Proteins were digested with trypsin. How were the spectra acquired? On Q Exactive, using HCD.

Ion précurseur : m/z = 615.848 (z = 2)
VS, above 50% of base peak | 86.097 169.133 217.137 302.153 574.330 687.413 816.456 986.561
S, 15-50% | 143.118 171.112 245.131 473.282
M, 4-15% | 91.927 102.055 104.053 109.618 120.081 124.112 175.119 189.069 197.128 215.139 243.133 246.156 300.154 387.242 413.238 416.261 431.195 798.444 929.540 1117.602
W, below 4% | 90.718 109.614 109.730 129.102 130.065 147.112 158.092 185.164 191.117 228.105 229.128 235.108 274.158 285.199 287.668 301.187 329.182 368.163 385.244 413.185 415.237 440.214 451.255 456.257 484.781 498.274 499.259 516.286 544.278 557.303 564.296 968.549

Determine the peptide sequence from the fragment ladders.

The 2+ precursor at m/z 615.848 corresponds to a neutral mass of 1229.681 Da.

The y series goes from the C-terminus, and its starting value is water plus a proton (19.018):
y1 175.119: +156.101 = R
y2 246.156: +71.037 = A
y4 416.261: +170.105 = a gap that fits A + V, or G + L/I (order open)
y5 473.282: +57.021 = G
y6 574.330: +101.048 = T
y7 687.413: +113.083 = L/I
y8 816.456: +129.043 = E
y9 929.540: +113.084 = L/I
y10 986.561: +57.021 = G
y11 1117.602: +131.041 = M
From the last y ion up to MH+: 113.09 = L/I

b series, read from the N-terminus, beginning at a proton (1.007):
b2 245.131: +244.124 = a gap that fits F + P, or L/I + M (order open)
b3 302.153: +57.022 = G
b4 415.237: +113.084 = L/I
b5 544.278: +129.041 = E

So far the sequence reads LMGLELTG[gap 170.105]AR, with masses in place of the unread parts. Mass does not tell L from I, so L stands for either.

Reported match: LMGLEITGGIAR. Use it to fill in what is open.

170.105: GI, 170.106 by calculation
Calculated mass 1229.680 Da; observed 1229.681 Da.

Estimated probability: 0.99
Assigned peaks: 986.561 -> y10; 217.137 -> a2; 816.456 -> y8; 86.097 -> Imm-L/I; 574.330 -> y6; 302.153 -> b3; 687.413 -> y7; 245.131 -> b2; 473.282 -> y5; 171.112 -> internal GL; 143.118 -> internal GL-28; 175.119 -> y1; 387.242 -> a4; 300.154 -> internal GLE; 929.540 -> y9; 189.069 -> internal MG; 104.053 -> Imm-M; 1117.602 -> y11; 431.195 -> internal MGLE; 243.133 -> internal LE; 215.139 -> internal IT; 416.261 -> y4; 246.156 -> y2; 798.444 -> y8-18; 102.055 -> Imm-E; 197.128 -> internal IT-18; 413.238 -> internal GLEI; 516.286 -> a5; 544.278 -> b5; 229.128 -> y2-17; 415.237 -> b4; 557.303 -> y6-17; 456.257 -> y5-17; 287.668 -> y6^2+; 329.182 -> internal ITGG; 968.549 -> y10-18; 274.158 -> a3; 484.781 -> y10-18^2+; 158.092 -> y1-17